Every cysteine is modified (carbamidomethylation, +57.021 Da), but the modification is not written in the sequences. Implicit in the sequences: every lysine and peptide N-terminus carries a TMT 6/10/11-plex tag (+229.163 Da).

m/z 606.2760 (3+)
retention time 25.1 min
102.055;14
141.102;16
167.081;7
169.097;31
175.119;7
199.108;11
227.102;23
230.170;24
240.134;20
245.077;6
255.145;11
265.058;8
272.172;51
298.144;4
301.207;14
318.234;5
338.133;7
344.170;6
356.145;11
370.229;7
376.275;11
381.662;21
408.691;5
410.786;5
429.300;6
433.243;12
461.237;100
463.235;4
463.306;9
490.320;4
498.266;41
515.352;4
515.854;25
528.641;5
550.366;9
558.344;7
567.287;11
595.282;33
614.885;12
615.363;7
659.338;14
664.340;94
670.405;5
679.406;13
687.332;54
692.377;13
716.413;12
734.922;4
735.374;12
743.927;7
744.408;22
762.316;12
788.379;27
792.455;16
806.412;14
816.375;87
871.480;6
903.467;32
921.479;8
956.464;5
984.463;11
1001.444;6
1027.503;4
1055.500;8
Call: ACPEEPAAPS[Phospho]PEPR (almost certain, 99%)
Molecular formula: C71[13C]4H119N19[15N]O28PS | Monoisotopic mass: 1815.8066 Da | Error: -0.2 ppm | Intensity explained: 74% | Backbone bonds with an ion: 9 of 13 | Observed mass: 1815.806 Da
Fragment assignments: 102.055 Imm-E; 141.102 PA-CO internal; 169.097 PA internal; 175.119 y1+; 199.108 PE-CO internal; 227.102 PE internal; 230.170 cleaved tag; 240.134 PAA internal; 255.145 y2-NH3+; 265.058 PS[Phospho] internal; 272.172 y2+; 301.207 b1+; 338.133 PEE-H2O internal; 356.145 PEE internal; 381.662 y6++; 433.243 a2+; 461.237 b2+; 498.266 y4+; 567.287 y5-H3PO4+; 659.338 a4+; 664.340 y6-H3PO4+; 687.332 b4+; 735.374 y7-H3PO4+; 762.316 y6+; 788.379 a5+; 806.412 y8-H3PO4+; 816.375 b5+; 903.467 y9-H3PO4+; 956.464 a7+; 984.463 b7+; 1001.444 y9+; 1027.503 a8+; 1055.500 b8+

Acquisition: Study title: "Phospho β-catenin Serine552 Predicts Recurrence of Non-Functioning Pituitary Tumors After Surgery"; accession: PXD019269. The sample was obtained from Homo sapiens. Conditions of this sample: material: pituitary tumour tissue; clinical group: non-functioning pituitary tumour; extract: TiO2 phosphopeptide enrichment; tmt channels: non-invasive/non-recurrent (126), invasive (127, 129), recurrent (130); fraction: bRPLC fraction 11. Enzymatic digestion was performed using trypsin. The spectra come from LTQ Orbitrap, and fragmentation was by HCD.